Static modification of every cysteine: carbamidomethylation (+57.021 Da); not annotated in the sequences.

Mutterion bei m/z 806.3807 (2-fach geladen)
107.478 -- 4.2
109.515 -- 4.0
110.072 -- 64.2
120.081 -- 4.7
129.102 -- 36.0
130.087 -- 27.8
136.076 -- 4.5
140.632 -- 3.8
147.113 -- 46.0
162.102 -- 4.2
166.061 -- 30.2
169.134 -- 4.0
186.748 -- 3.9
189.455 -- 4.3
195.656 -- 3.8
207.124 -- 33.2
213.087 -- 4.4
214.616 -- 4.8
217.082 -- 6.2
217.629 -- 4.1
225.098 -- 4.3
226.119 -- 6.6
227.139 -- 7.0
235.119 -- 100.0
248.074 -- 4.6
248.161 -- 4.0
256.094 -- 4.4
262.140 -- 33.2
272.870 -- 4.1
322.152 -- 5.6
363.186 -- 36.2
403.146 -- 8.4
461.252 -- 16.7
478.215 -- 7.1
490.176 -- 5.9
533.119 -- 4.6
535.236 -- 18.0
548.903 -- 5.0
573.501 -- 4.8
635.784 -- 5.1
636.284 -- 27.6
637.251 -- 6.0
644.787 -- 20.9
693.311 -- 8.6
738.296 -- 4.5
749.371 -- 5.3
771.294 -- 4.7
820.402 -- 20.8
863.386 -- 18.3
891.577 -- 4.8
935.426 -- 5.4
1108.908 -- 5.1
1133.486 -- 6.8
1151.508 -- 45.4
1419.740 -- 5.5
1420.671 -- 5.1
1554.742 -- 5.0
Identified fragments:
147.113 → y1 +K
262.140 → y2 +D
363.186 → y3 +T
478.215 → y4 +D
535.236 → y5 +G
636.284 → y6 +T
749.371 → y7 +I
820.402 → y8 +A
935.426 → y9 +D
1151.508 → y11 +SE
644.787 → y12²⁺ +H
693.311 → y13²⁺ +P
227.139 → b2 +[Acetyl]-AL
461.252 → b4 +PH
863.386 → b8
129.102 → y1-H2O
130.087 → y1-NH3
635.784 → y12-H2O²⁺
207.124 → internal-PH-CO
217.082 → internal-SE
225.098 → internal-HS
235.119 → internal-PH
322.152 → internal-PHS
403.146 → internal-SEDA
110.072 → imm. H
Candidate sequences:
#1 [Acetyl]-ALPHSEDAITGDTDK (0.99)
PTMs: acetylation on the N-terminus
Chemical formula: C67H106N18O28
Matched intensity: 78%
Neutral mass: 1610.747 Da

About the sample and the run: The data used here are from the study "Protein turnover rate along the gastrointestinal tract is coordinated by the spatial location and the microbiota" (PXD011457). Sample: Mus musculus. Digestion: trypsin. Peptide fragmentation: HCD.